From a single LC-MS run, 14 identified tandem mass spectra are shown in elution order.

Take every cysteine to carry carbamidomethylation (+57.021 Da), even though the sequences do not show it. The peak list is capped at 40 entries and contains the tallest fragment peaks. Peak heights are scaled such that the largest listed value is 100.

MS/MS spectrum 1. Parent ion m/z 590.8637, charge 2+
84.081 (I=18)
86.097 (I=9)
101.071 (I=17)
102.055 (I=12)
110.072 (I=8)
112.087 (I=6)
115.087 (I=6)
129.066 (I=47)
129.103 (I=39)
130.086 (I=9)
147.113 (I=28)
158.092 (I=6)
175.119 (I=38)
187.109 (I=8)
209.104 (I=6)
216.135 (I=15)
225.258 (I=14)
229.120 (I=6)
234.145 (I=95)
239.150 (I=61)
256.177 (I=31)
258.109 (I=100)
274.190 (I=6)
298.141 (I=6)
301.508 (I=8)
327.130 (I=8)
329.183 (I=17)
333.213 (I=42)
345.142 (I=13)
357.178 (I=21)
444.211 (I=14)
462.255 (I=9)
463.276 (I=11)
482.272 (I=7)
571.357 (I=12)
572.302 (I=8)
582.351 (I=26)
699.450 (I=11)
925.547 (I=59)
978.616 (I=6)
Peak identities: Imm-K-NH3 = 84.081, Imm-L/I = 86.097, Imm-E = 102.055, Imm-R-NH3 = 112.087, y1-NH3 = 158.092, y1 = 175.119, b2-NH3 = 239.150, b2 = 256.177, y2 = 274.190, y8²⁺ = 463.276, b4 = 482.272, y5 = 571.357, parent-NH3²⁺ = 582.351, y6 = 699.450, y8 = 925.547
Peptide call: VRPEKPLSVR, probability 99%
Theoretical neutral mass: 1179.7088 Da; Precursor error: +3.4 ppm; Measured neutral mass: 1179.713 Da

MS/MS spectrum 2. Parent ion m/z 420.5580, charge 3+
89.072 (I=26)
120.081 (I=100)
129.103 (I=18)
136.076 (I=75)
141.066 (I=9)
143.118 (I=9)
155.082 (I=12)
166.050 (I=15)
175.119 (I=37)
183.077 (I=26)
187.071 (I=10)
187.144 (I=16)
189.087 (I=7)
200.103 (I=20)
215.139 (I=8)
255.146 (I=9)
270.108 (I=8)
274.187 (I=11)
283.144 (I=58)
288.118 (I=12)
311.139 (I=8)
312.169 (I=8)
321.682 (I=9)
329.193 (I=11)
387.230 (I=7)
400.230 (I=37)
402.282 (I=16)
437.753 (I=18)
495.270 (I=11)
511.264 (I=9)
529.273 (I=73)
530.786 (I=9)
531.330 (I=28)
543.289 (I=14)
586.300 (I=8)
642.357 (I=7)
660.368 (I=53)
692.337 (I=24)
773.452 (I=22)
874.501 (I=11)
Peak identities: y1 = 175.119, b2-NH3 = 183.077, b2 = 200.103, internal ADT-H2O = 270.108, y2 = 274.187, internal ADT = 288.118, y5-H2O²⁺ = 321.682, y6²⁺ = 387.230, y3 = 402.282, y7²⁺ = 437.753, y8²⁺ = 495.270, y9²⁺ = 530.786, y4 = 531.330, y10-NH3²⁺ = 586.300, y5-H2O = 642.357, y5 = 660.368, y6 = 773.452, y7 = 874.501
Peptide call: AQADTLEEKVR, probability 99%
Theoretical neutral mass: 1258.6517 Da; Precursor error: +0.3 ppm; Measured neutral mass: 1258.652 Da

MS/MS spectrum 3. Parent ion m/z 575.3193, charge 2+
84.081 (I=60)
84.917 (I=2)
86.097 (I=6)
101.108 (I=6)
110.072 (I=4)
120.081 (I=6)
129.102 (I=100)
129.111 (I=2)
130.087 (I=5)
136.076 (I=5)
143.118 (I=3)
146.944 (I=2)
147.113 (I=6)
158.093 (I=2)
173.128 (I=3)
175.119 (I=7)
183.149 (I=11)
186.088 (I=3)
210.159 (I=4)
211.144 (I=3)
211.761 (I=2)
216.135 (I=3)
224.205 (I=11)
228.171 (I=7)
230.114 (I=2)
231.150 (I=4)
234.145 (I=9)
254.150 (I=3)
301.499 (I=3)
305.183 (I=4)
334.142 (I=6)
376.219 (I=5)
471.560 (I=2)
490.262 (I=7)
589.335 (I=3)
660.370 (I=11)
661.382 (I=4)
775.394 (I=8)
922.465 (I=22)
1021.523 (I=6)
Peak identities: Imm-K-NH3 = 84.081, a1 = 101.108, Imm-F = 120.081, y1-H2O = 129.102, y1-NH3 = 130.087, y1 = 147.113, b2-H2O = 210.159, b2-NH3 = 211.144, y2-H2O = 216.135, b2 = 228.171, internal AAS = 230.114, y2 = 234.145, y3 = 305.183, internal FDA = 334.142, y4 = 376.219, b4 = 490.262, y6 = 589.335, b6 = 660.370, y8 = 775.394, y9 = 922.465, y10 = 1021.523
Peptide call: KVFDAVNAASK, probability 99%
Theoretical neutral mass: 1148.6190 Da; Precursor error: +4.4 ppm; Measured neutral mass: 1148.624 Da

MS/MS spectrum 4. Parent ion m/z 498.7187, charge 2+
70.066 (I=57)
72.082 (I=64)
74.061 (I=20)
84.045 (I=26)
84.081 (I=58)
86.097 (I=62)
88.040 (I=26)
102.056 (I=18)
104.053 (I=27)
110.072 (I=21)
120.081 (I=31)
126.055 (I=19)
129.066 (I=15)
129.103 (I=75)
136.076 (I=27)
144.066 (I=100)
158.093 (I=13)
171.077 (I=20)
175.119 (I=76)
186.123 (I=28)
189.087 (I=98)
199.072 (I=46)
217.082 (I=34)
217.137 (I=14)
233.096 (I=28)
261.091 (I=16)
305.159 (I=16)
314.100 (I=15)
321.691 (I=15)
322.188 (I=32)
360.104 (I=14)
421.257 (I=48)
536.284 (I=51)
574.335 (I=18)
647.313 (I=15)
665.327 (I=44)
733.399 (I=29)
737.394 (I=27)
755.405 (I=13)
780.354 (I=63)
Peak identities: Imm-V = 72.082, Imm-T = 74.061, Imm-E-H2O = 84.045, a1 = 88.040, Imm-E = 102.056, Imm-F = 120.081, y1-NH3 = 158.093, y1 = 175.119, a2 = 189.087, b2-H2O = 199.072, b2 = 217.082, y2-NH3 = 305.159, b3-H2O = 314.100, y2 = 322.188, internal DED = 360.104, y3 = 421.257, y4 = 536.284, y5-H2O = 647.313, y5 = 665.327, y6 = 780.354
Peptide call: DTDEDVFR, probability 99%
Theoretical neutral mass: 995.4196 Da; Precursor error: +3.3 ppm; Measured neutral mass: 995.423 Da

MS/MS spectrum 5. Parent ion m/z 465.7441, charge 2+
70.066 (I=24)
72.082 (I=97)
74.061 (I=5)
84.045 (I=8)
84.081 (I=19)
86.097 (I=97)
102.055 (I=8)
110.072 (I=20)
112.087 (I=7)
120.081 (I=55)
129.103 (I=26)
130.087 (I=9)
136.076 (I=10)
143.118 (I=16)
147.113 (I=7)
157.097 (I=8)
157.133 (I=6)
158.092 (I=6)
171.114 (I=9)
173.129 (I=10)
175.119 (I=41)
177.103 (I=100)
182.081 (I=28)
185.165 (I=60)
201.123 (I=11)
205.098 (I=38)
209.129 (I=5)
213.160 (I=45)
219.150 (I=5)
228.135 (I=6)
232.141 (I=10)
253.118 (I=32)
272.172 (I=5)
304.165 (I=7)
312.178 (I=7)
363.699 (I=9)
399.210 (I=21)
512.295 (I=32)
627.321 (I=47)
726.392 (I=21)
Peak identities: Imm-V = 72.082, Imm-L/I = 86.097, Imm-H = 110.072, Imm-R-NH3 = 112.087, Imm-F = 120.081, y1-NH3 = 158.092, internal LS-CO = 173.129, y1 = 175.119, a2 = 177.103, internal LS = 201.123, b2 = 205.098, b3 = 304.165, y2 = 312.178, y6²⁺ = 363.699, y3 = 399.210, y4 = 512.295, y5 = 627.321, y6 = 726.392
Peptide call: GFVDLSHR, probability 99%
Theoretical neutral mass: 929.4719 Da; Precursor error: +1.9 ppm; Measured neutral mass: 929.474 Da

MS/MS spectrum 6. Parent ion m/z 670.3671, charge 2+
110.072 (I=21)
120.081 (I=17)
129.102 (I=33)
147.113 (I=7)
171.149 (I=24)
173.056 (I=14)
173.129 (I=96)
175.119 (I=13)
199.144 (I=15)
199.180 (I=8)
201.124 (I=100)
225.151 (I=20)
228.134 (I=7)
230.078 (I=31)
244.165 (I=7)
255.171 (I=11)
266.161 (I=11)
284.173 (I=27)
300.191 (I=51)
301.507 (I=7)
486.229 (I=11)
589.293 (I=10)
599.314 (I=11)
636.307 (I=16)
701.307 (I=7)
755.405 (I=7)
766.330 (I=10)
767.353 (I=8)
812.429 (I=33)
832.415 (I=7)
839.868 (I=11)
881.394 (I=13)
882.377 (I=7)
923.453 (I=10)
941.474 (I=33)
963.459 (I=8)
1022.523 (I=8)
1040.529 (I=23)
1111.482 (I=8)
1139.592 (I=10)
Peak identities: Imm-H = 110.072, y1-H2O = 129.102, y1 = 147.113, internal VV-CO = 171.149, a2 = 173.129, internal VV = 199.144, b2 = 201.124, y2-H2O = 266.161, y2 = 284.173, b3 = 300.191, y4 = 486.229, y5 = 599.314, y7 = 755.405, y8 = 812.429, y9-H2O = 923.453, y9 = 941.474, y10-H2O = 1022.523, y10 = 1040.529, y11 = 1139.592
Peptide call: SIVVEGGVISDHK, probability 99%
Theoretical neutral mass: 1338.7143 Da; Precursor error: +4.0 ppm; Measured neutral mass: 1338.720 Da
Probable co-eluting peptide: INTENMGQFER (2+), giving y1 = 175.119, b2 = 228.134, y5 = 636.307, y6 = 767.353, y7 = 881.394, y9 = 1111.482

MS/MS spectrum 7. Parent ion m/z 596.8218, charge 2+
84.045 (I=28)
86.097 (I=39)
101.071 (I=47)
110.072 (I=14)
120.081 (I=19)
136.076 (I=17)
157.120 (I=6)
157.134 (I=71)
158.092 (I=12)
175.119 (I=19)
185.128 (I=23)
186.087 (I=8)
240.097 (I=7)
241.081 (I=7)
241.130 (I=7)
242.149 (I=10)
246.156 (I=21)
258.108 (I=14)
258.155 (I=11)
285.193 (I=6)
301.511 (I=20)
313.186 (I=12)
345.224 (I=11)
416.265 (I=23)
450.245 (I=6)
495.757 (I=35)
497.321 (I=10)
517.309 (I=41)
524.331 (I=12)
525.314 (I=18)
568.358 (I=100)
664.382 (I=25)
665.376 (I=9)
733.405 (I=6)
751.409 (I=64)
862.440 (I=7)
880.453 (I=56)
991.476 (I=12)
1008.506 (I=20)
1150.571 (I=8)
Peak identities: Imm-E-H2O = 84.045, Imm-L/I = 86.097, Imm-Q = 101.071, Imm-F = 120.081, a2 = 157.134, y1-NH3 = 158.092, y1 = 175.119, b2 = 185.128, internal QE-H2O = 240.097, internal LQ = 242.149, y2 = 246.156, internal QE = 258.108, a3 = 285.193, b3 = 313.186, y3 = 345.224, y4 = 416.265, y9-H2O²⁺ = 495.757, y5 = 517.309, y6 = 664.382, y7-H2O = 733.405, y7 = 751.409, y8-H2O = 862.440, y8 = 880.453, y9-NH3 = 991.476, y9 = 1008.506
Peptide call: ALQESFTAVAR, probability 99%
Theoretical neutral mass: 1191.6248 Da; Precursor error: +3.6 ppm; Measured neutral mass: 1191.629 Da

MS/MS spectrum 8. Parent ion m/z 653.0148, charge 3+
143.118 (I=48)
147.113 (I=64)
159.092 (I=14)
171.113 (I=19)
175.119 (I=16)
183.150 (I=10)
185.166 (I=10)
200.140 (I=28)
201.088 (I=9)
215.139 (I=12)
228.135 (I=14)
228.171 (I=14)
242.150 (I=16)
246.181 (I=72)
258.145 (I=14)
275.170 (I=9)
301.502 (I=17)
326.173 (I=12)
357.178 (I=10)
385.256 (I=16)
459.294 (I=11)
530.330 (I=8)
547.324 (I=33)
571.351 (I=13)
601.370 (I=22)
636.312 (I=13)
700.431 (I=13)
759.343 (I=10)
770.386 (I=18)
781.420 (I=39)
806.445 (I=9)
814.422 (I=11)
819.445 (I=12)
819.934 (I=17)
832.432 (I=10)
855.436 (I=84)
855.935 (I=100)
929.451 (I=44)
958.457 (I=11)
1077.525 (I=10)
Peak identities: y1 = 147.113, b3 = 242.150, y2-NH3 = 258.145, y2 = 275.170, y4 = 459.294, y5 = 530.330, y6 = 601.370, y7 = 700.431, b10 = 958.457
Peptide call: GALTDADKADVAEVAAALQK, probability 90%
Theoretical neutral mass: 1956.0164 Da; Precursor error: +3.2 ppm; Measured neutral mass: 1956.023 Da

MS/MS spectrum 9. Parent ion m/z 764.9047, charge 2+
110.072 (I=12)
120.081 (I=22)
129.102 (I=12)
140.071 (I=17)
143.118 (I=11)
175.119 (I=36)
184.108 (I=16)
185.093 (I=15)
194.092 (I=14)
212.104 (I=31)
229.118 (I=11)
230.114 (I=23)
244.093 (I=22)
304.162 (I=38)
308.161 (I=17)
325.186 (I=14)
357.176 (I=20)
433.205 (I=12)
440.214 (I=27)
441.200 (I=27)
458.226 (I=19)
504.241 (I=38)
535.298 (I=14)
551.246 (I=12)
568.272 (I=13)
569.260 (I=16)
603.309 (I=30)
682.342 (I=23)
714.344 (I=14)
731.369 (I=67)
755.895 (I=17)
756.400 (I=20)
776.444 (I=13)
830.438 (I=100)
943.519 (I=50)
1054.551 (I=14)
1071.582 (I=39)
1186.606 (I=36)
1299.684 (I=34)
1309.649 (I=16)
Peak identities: y1 = 175.119, b2-H2O = 212.104, internal LD = 229.118, b2 = 230.114, internal DQ = 244.093, y2 = 304.162, b3-H2O = 325.186, internal LDQ = 357.176, y3 = 433.205, b4-H2O = 440.214, b4-NH3 = 441.200, b4 = 458.226, y4 = 504.241, b5-H2O = 568.272, b5-NH3 = 569.260, y5 = 603.309, b6-NH3 = 682.342, y6-NH3 = 714.344, y6 = 731.369, parent-H2O²⁺ = 755.895, parent-H2O²⁺ iso1 = 756.400, y7 = 830.438, y8 = 943.519, y9-NH3 = 1054.551, y9 = 1071.582, y10 = 1186.606, y11 = 1299.684
Peptide call: QTLDQLVQVAEER, probability 99%
Theoretical neutral mass: 1527.7893 Da; Precursor error: +3.6 ppm; Measured neutral mass: 1527.795 Da

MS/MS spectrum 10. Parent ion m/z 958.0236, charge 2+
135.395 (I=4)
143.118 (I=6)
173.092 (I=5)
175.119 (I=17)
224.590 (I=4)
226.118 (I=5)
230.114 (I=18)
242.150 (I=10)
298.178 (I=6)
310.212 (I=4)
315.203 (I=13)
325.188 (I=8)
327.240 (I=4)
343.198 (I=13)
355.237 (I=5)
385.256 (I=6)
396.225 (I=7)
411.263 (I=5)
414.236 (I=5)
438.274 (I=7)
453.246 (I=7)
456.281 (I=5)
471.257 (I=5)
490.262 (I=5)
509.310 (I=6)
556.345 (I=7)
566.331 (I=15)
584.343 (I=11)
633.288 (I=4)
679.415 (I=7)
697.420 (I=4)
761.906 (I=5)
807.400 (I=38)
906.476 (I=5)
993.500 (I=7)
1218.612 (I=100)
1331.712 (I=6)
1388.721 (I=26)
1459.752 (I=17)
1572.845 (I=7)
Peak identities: b2 = 173.092, y1 = 175.119, internal PQ = 226.118, b3 = 230.114, internal AGI = 242.150, a4 = 315.203, b4-H2O = 325.188, b4 = 343.198, internal AGIL = 355.237, internal GLPQ = 396.225, b5-H2O = 438.274, b5 = 456.281, y4 = 490.262, b6-H2O = 509.310, a7 = 556.345, b7-H2O = 566.331, b7 = 584.343, internal PGYSID = 633.288, b8-H2O = 679.415, b8 = 697.420, y7 = 807.400, y8 = 906.476, y9 = 993.500, y11 = 1218.612, y13 = 1388.721, y14 = 1459.752, y15 = 1572.845
Peptide call: TAGILAGLPQSVPGYSIDR, probability 99%
Theoretical neutral mass: 1914.0211 Da; Precursor error: +6.0 ppm; Measured neutral mass: 1914.033 Da

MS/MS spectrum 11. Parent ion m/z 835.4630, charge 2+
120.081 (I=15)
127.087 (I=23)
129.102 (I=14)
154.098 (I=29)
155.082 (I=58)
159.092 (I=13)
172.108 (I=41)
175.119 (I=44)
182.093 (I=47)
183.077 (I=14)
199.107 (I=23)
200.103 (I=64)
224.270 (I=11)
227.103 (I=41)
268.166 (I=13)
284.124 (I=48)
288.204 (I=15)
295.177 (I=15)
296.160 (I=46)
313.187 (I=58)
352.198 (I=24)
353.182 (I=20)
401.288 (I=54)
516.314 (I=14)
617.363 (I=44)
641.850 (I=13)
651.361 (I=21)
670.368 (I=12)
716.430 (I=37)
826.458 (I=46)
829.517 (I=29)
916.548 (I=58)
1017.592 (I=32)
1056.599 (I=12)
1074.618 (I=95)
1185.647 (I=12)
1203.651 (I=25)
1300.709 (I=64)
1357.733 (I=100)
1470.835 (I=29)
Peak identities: internal GP-CO = 127.087, internal GP = 155.082, a2 = 172.108, y1 = 175.119, b2-H2O = 182.093, b2-NH3 = 183.077, internal PE-CO = 199.107, b2 = 200.103, internal PE = 227.103, internal LGP = 268.166, internal GPE = 284.124, y2 = 288.204, b3-H2O = 295.177, b3-NH3 = 296.160, b3 = 313.187, b4-H2O = 352.198, b4-NH3 = 353.182, y3 = 401.288, y4 = 516.314, y5 = 617.363, y12-H2O²⁺ = 641.850, y13-H2O²⁺ = 670.368, y6 = 716.430, parent-H2O²⁺ = 826.458, y7 = 829.517, y8 = 916.548, y9 = 1017.592, y10-H2O = 1056.599, y10 = 1074.618, y11-H2O = 1185.647, y11 = 1203.651, y12 = 1300.709, y13 = 1357.733
Peptide call: QALGPEGTSLVTDILR, probability 99%
Theoretical neutral mass: 1668.9046 Da; Precursor error: +4.1 ppm; Measured neutral mass: 1668.911 Da

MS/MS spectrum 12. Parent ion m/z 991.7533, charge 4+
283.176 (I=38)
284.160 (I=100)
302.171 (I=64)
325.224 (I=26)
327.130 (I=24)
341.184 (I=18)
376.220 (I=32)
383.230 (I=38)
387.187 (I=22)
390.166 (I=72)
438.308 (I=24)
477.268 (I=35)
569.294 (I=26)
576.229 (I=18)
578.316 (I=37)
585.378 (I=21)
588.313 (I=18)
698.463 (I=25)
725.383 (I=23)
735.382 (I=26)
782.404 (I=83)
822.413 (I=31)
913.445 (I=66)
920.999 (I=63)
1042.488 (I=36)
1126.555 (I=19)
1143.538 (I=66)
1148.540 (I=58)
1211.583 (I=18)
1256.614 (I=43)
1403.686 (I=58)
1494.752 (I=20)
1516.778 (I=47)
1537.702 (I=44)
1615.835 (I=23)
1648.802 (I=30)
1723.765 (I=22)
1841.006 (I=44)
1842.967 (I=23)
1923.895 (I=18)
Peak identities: internal PGK = 283.176, b3-H2O = 284.160, b3 = 302.171, internal PKV = 325.224, internal PND = 327.130, internal DPK = 341.184, y3 = 376.220, b4-H2O = 383.230, internal TVGE = 387.187, internal EPY = 390.166, internal PKVI = 438.308, y4 = 477.268, b6-H2O = 569.294, y5 = 578.316, internal PKVIF = 585.378, internal PGKFSA = 588.313, internal PKVIFL = 698.463, y6 = 725.383, y7 = 782.404, y8 = 913.445, y16²⁺ = 920.999, y9 = 1042.488, y30³⁺ = 1126.555, y10 = 1143.538, y11 = 1256.614, y12 = 1403.686, y27²⁺ = 1494.752, y13 = 1516.778, y14 = 1615.835, y16 = 1841.006
Peptide call: TVTVGEPYEPGKFSAFSPNDPKVIFLTEMGFTTTQK, probability 90%
Theoretical neutral mass: 3962.9652 Da; Precursor error: +4.8 ppm; Measured neutral mass: 3962.984 Da

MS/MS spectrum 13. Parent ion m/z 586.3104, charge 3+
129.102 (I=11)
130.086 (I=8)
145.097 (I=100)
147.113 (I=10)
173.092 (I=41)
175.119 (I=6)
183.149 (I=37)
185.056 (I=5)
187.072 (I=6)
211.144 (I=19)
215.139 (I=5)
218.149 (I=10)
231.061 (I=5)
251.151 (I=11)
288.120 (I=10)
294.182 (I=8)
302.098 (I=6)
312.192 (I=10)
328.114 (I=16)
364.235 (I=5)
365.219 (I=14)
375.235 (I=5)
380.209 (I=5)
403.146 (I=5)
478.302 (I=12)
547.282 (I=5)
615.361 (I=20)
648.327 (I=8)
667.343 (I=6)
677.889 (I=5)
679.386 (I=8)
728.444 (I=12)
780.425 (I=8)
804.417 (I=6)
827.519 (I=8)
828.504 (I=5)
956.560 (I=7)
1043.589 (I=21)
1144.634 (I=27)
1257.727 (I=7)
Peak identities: y1-H2O = 129.102, y1-NH3 = 130.086, a2 = 145.097, y1 = 147.113, b2 = 173.092, internal PL-CO = 183.149, internal AD = 187.072, internal PL = 211.144, internal LT = 215.139, y2 = 218.149, internal DD = 231.061, internal IH = 251.151, b3 = 288.120, internal PLT-H2O = 294.182, internal ADD = 302.098, internal PLT = 312.192, internal DDP = 328.114, internal IHL = 364.235, y3 = 365.219, b4 = 403.146, y4 = 478.302, y5 = 615.361, y12²⁺ = 677.889, y6 = 728.444, y7 = 827.519, y8 = 956.560, y9 = 1043.589, y10 = 1144.634, y11 = 1257.727
Peptide call: TADDPLTSEVIHLFAK, probability 99%
Theoretical neutral mass: 1755.9043 Da; Precursor error: +2.9 ppm; Measured neutral mass: 1755.909 Da

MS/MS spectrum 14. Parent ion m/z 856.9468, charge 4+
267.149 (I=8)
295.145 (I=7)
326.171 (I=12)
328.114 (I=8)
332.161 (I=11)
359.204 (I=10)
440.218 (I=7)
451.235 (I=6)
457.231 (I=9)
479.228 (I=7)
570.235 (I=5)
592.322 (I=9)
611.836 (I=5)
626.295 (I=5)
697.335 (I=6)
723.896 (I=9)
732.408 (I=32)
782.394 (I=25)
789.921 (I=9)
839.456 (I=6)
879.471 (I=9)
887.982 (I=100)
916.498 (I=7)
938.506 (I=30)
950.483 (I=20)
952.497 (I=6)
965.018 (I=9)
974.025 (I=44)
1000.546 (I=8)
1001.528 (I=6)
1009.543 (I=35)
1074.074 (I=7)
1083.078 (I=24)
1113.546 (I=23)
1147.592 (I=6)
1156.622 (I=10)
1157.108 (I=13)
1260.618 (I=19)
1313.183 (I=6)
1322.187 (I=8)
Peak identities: internal FF-CO = 267.149, internal FF = 295.145, internal PDL = 326.171, internal DPD = 328.114, internal PAY = 332.161, y3 = 359.204, b4 = 457.231, internal PAYF = 479.228, y16³⁺ = 592.322, y11²⁺ = 611.836, internal PAYFF = 626.295, internal PAYFFA = 697.335, y13-NH3²⁺ = 723.896, y13²⁺ = 732.408, b7 = 782.394, y14²⁺ = 789.921, y15²⁺ = 839.456, y16-NH3²⁺ = 879.471, y16²⁺ = 887.982, y17²⁺ = 938.506, b9 = 950.483, y18-H2O²⁺ = 965.018, y18²⁺ = 974.025, y19-H2O²⁺ = 1000.546, y19²⁺ = 1009.543, y20-H2O²⁺ = 1074.074, y20²⁺ = 1083.078, b10 = 1113.546, y21²⁺ = 1156.622, b11 = 1260.618, y24-H2O²⁺ = 1313.183, y24²⁺ = 1322.187
Peptide call: LVEDPDLPAYFFAATPVDQLAELHLGSRPSR, probability 90%
Theoretical neutral mass: 3423.7463 Da; Precursor error: +3.4 ppm; Measured neutral mass: 3423.758 Da

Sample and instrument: Species: Streptomyces peucetius subsp. caesius. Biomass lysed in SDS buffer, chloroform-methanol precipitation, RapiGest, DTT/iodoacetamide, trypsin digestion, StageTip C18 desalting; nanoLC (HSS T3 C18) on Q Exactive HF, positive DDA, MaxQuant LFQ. Proteins were subjected to digestion with trypsin. These are HCD spectra acquired on Q Exactive HF.